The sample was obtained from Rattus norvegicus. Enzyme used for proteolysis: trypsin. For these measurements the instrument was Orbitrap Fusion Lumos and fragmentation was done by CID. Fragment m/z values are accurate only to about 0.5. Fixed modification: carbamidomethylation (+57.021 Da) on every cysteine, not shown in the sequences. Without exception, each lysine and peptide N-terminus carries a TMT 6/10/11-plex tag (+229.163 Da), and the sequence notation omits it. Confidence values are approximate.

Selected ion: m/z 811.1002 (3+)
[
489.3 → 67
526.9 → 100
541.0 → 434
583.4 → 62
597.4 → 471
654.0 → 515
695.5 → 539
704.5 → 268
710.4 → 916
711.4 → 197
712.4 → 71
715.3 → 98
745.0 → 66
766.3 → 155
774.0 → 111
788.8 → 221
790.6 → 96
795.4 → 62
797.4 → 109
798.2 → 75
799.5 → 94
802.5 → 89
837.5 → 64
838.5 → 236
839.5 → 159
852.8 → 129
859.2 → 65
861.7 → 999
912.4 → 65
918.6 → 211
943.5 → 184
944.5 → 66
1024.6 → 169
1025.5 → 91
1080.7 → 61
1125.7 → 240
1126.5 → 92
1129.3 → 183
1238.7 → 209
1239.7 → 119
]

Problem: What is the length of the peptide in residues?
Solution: Peptide length = 18 residues.

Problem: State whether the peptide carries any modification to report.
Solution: No.

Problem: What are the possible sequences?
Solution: NQQDLDHILTWQPPEVIR
Confidence: 99%

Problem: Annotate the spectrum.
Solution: 861.7 -> b12++, 710.4 -> y6, 695.5 -> b10-H2O++, 654.0 -> b9++, 597.4 -> b8++, 541.0 -> b7++, 704.5 -> b10++, 1125.7 -> y9, 838.5 -> y7, 1238.7 -> y10, 711.4 -> y6 isotope, 943.5 -> b6, 1129.3 -> b17++, 1024.6 -> y8, 839.5 -> y7 isotope, 1239.7 -> y10 isotope, 797.4 -> b11++, 715.3 -> b4, 1126.5 -> y9 isotope, 1025.5 -> y8 isotope, 802.5 -> y13++, 944.5 -> b6 isotope, 745.0 -> y12++, 859.2 -> y14++, 583.4 -> b3-NH3, 1080.7 -> b7

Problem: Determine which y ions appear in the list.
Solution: y6, y7, y8, y9, y10, y12, y13 and y14.

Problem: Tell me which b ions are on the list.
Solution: b4, b6, b7, b8, b9, b10, b11, b12 and b17.